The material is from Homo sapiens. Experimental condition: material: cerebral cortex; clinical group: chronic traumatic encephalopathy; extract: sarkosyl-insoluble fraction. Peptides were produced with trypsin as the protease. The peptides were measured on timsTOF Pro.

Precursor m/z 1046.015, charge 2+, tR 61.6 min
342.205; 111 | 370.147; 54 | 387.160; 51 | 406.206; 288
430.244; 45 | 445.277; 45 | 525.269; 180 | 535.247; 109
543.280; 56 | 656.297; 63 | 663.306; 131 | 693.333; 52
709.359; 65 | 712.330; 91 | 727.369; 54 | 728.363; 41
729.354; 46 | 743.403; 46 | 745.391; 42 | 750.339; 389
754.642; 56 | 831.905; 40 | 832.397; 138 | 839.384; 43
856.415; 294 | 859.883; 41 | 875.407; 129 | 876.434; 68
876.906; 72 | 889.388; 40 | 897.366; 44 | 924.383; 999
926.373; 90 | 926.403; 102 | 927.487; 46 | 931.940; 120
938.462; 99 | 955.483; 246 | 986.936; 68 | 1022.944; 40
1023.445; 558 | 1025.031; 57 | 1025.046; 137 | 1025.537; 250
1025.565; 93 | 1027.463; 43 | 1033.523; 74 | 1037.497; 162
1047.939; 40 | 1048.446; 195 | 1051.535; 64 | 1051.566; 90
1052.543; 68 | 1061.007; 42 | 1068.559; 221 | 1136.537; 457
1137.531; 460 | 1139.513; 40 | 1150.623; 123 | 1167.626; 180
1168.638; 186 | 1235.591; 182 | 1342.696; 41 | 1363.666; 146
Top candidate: DILSNGQQVLVC[Propionamide]SQEGSSR - high
PTMs: propionamide on C12
Calculated mass: 2090.0062 Da
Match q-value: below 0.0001
Source protein: ATP-dependent (S)-NAD(P)H-hydrate dehydratase (NAXD, Q8IW45)
Measured neutral mass: 2090.015 Da
Residues whose order the peaks leave open: D1-I2, G6-Q7, G16-R19
Identified fragments: 342.205: b3, 387.160: internal SNGQ, 406.206: y4, 525.269: b5-18, 535.247: y5, 543.280: b5, 663.306: y6, 728.363: b7, 750.339: y7, 831.905: y15^2+, 839.384: b8-17, 856.415: b8, 875.407: y16^2+, 924.383: y8, 927.487: a9, 931.940: y17^2+, 938.462: b9-17, 955.483: b9, 1023.445: y9, 1037.497: parent-17^2+, 1051.535: b10-17, 1052.543: b10-17 M+1, 1068.559: b10, 1136.537: y10, 1137.531: y10 M+1, 1150.623: b11-17, 1167.626: b11, 1168.638: b11 M+1, 1235.591: y11, 1363.666: y12